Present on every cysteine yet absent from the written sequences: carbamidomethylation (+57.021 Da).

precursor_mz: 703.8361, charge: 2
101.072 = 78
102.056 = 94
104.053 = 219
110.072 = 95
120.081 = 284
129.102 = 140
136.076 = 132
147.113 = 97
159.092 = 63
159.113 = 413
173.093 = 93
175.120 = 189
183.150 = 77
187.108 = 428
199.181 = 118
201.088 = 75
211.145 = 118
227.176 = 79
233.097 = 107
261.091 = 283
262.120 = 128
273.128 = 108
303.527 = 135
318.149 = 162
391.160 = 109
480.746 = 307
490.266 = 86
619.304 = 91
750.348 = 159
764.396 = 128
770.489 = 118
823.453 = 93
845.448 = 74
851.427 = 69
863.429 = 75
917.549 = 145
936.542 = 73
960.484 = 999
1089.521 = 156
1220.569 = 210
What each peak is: y1 +R (175.12) | y4 +LSD (490.27) | y5 +E (619.30) | y6 +M (750.35) | y7 +L (863.43) | y8 +P (960.48) | y8(2+) (480.75) | y9 +E (1089.52) | y10 +M (1220.57) | b2 +SV (187.11) | b3 +M (318.15) | a2 (159.11) | int(PL-28) (183.15) | int(PL) (211.15) | int(ME-28) (233.10) | int(ME) (261.09) | imm E (102.06) | imm M (104.05)
Best hit: SVMEPLMELSDR (very high, 99%)
Observed mass: 1405.658 Da

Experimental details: Organism(s): Cohnella sp. Digestion enzyme: trypsin. The mass spectrometer used was Q Exactive HF, with HCD as the fragmentation method.